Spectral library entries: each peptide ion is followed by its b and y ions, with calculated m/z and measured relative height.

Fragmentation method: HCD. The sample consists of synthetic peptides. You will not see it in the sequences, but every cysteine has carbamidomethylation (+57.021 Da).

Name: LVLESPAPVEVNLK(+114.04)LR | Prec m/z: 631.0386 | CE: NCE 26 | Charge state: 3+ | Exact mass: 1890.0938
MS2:
(175.119, 5) y1
(213.160, 60) b2
(288.203, 6) y2
(326.244, 11) b3
(379.238, 2) y5 2+
(428.772, 5) y6 2+
(455.286, 8) b4
(493.293, 2) y7 2+
(530.341, 14) y3
(542.318, 7) b5
(591.354, 53) y9 2+
(626.872, 8) y10 2+
(643.425, 9) y4
(675.399, 89) y11 2+
(710.408, 20) b7
(718.915, 84) y12 2+
(757.468, 26) y5
(783.436, 32) y13 2+
(839.978, 100) y14 2+
(856.536, 14) y6
(889.512, 8) y15 2+
(906.529, 4) b9
(985.579, 17) y7
(1035.572, 7) b10
(1084.647, 4) y8
(1181.700, 32) y9
(1248.683, 2) b12
(1252.737, 2) y10
(1349.790, 3) y11

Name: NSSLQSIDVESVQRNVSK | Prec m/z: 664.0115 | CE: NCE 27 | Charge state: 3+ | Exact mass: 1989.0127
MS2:
(147.113, 5) y1
(202.082, 38) b2
(234.145, 8) y2
(289.114, 8) b3
(402.198, 4) b4
(447.256, 2) y4
(459.262, 3) y8 2+
(573.317, 12) y10 2+
(603.357, 2) y5
(630.831, 19) y11 2+
(687.373, 21) y12 2+
(730.889, 100) y13 2+
(772.389, 2) b14 2+
(794.918, 98) y14 2+
(845.400, 4) b8
(851.460, 68) y15 2+
(894.976, 97) y16 2+
(917.516, 6) y8
(938.492, 14) y17 2+
(1046.559, 7) y9
(1145.627, 5) y10
(1260.654, 6) y11
(1373.738, 3) y12

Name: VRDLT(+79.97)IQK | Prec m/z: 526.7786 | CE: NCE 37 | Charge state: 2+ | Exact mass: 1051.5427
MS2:
(147.113, 100) y1
(256.177, 18) b2
(275.171, 31) y2
(371.204, 40) b3
(388.255, 9) y3
(484.288, 41) b4
(906.444, 4) b7

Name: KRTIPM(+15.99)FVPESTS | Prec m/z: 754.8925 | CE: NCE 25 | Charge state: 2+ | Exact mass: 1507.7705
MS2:
(207.098, 6) y2
(285.203, 1) b2
(294.130, 3) y3
(445.749, 6) b7 2+
(495.284, 20) b8 2+
(499.335, 19) b4
(520.225, 100) y5
(543.810, 4) b9 2+
(608.331, 16) b10 2+
(619.293, 4) y6
(651.847, 13) b11 2+
(702.371, 23) b12 2+
(743.423, 5) b6
(890.492, 6) b7
(989.560, 92) b8
(1010.450, 10) y9
(1215.655, 6) b10
(1302.688, 2) b11

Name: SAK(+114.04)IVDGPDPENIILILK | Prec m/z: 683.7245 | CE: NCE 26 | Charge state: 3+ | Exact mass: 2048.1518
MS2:
(147.113, 20) y1
(159.076, 12) b2
(187.144, 7) y3 2+
(260.197, 20) y2
(373.281, 14) y3
(401.214, 25) b3
(486.365, 12) y4
(499.251, 12) b9 2+
(514.298, 27) b4
(526.839, 100) y9 2+
(584.353, 18) y10 2+
(599.449, 18) y5
(613.367, 32) b5
(632.879, 21) y11 2+
(661.390, 41) y12 2+
(669.320, 11) b12 2+
(718.903, 20) y13 2+
(725.862, 12) b13 2+
(728.394, 16) b6
(768.438, 21) y14 2+
(782.404, 57) b14 2+
(785.415, 17) b7
(826.576, 24) y7
(838.946, 15) b15 2+
(946.049, 30) y16 2+
(955.619, 9) y8
(997.495, 33) b9
(1052.671, 73) y9
(1167.698, 10) y10

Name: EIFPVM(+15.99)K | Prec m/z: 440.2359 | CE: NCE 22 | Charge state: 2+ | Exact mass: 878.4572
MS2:
(147.113, 3) y1
(243.134, 12) b2
(245.638, 12) y4 2+
(294.148, 5) y2
(319.173, 33) y5 2+
(390.202, 1) b3
(393.217, 4) y3
(490.269, 100) y4
(637.338, 43) y5

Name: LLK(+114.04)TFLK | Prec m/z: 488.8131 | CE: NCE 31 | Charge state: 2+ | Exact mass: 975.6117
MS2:
(147.113, 25) y1
(227.175, 16) b2
(260.197, 13) y2
(375.729, 3) y5 2+
(407.265, 13) y3
(432.271, 17) y6 2+
(469.313, 12) b3
(508.313, 35) y4
(570.361, 2) b4
(717.429, 8) b5
(750.451, 100) y5
(830.513, 3) b6
(863.535, 43) y6

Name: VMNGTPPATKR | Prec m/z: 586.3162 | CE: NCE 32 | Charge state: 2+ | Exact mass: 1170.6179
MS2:
(175.119, 8) y1
(231.116, 13) b2
(335.206, 14) y6 2+
(345.159, 4) b3
(385.730, 3) y7 2+
(471.262, 4) y9 2+
(536.782, 7) y10 2+
(572.352, 5) y5
(669.404, 100) y6
(770.452, 6) y7
(827.473, 15) y8
(941.516, 34) y9